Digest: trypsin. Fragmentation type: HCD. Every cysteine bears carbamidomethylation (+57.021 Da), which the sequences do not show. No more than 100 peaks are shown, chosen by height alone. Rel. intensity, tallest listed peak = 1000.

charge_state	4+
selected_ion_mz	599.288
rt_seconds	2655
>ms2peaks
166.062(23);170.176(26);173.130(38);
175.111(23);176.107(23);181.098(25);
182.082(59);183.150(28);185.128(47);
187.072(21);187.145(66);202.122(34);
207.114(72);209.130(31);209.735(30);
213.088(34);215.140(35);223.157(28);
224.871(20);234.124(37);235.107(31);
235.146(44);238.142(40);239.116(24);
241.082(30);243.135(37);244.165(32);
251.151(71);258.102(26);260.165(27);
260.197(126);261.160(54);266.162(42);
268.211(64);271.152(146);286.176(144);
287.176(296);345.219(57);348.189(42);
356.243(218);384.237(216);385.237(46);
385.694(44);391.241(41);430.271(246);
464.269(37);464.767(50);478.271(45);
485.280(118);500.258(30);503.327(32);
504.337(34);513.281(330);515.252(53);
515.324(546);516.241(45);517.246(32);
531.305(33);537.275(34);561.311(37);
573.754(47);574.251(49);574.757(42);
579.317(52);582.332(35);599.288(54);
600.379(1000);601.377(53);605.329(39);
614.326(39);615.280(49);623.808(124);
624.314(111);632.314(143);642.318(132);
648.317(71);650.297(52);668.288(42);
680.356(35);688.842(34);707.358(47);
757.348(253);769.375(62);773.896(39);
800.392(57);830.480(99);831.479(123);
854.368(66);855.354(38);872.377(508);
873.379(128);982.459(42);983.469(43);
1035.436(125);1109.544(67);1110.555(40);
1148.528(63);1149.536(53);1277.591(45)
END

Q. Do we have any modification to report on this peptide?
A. Modifications to report: none.

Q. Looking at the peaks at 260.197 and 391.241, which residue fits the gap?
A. Difference 131.044, in line with methionine (M) (residue mass 131.040).

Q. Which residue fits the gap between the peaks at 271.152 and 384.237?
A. Here the gap is 113.085, a match for leucine or isoleucine (L/I) with its residue mass of 113.084.

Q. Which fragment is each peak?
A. y2 +LK = 260.197, y3 +M = 391.241, y4 +S = 478.271, y5 +T = 579.317, y10 = 1109.544, y11(2+) +H = 623.808, y12(2+) +L = 680.356, b2 +RN = 271.152, b3 +L = 384.237, b4 +E = 513.281, b5 +E = 642.318, b6 +D = 757.348, b7 +D = 872.377, b8 +Y = 1035.436, b9 +L = 1148.528, y5-H2O = 561.311, b7-H2O = 854.368, b7-NH3 = 855.354, a3 = 356.243, a5 = 614.326, precursor(4+) = 599.288, b3 M+1 = 385.237, y11(2+) M+1 = 624.314, b7 M+1 = 873.379, y10 M+1 = 1110.555, b9 M+1 = 1149.536

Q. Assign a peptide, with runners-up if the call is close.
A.
* RNLEEDDYLHKDTGETSMLK (prob. 99%)